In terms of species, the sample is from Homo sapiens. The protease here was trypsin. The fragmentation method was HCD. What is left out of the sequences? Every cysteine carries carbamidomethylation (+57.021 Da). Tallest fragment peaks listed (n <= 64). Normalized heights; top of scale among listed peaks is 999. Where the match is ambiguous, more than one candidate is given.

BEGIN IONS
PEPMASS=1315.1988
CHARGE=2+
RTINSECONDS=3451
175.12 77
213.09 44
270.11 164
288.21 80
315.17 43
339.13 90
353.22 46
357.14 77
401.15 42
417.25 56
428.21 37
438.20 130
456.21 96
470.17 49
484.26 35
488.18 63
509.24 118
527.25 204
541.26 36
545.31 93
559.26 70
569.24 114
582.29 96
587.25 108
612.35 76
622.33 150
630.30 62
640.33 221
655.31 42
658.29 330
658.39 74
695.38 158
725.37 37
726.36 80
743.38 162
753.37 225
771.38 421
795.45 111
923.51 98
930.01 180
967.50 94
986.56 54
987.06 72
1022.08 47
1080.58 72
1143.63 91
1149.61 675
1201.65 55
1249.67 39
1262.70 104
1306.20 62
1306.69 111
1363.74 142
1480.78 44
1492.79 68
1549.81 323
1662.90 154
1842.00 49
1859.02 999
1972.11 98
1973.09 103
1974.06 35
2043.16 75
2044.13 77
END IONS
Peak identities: 175.12 is y1; 288.21 is y2; 417.25 is y3; 545.31 is y4; 658.39 is y5; 795.45 is y6; 923.51 is y7; 1149.61 is y9; 1262.70 is y10; 1363.74 is y11; 1492.79 is y12; 1549.81 is y13; 1662.90 is y14; 1859.02 is y16; 930.01 is y16^2+; 1972.11 is y17; 986.56 is y17^2+; 2043.16 is y18; 1022.08 is y18^2+; 1143.63 is y21^2+; 1249.67 is y23^2+; 401.15 is b4; 488.18 is b5; 587.25 is b6; 658.29 is b7; 771.38 is b8; 967.50 is b10; 1080.58 is b11; 1480.78 is b15; 1842.00 is y16-17; 470.17 is b5-18; 569.24 is b6-18; 753.37 is b8-18; 559.26 is a6; 630.30 is a7; 743.38 is a8; 1306.20 is parent-18^2+; 1306.69 is parent-17^2+; 213.09 is internal PD; 270.11 is internal PDG; 315.17 is internal GSVA; 357.14 is internal PDGS; 456.21 is internal PDGSV; 527.25 is internal PDGSVA; 987.06 is y17^2+ M+1
Assignment: MPDGSVALPVLGETLPEQHLQELR
Confidence in the match: 99%
Alternative assignments: -
Mods: none
Formula: C115H189N31O37S
Bond coverage: 20 of 23
Order not shown by the fragments: P2-D3, P9-V10, P16-E17